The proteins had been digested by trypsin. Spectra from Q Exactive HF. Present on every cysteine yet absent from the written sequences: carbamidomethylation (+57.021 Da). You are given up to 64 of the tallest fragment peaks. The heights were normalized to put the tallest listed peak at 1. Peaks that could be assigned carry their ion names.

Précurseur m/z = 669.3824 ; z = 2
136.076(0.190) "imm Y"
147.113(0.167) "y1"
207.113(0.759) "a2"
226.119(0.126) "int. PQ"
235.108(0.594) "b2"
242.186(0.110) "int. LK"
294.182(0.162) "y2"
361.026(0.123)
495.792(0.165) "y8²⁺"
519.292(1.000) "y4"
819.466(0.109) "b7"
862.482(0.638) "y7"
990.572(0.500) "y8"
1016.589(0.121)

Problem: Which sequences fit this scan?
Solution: AYLKTNKPQFK (prob. 99%)

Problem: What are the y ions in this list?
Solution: y1, y2, y4, y7 and y8.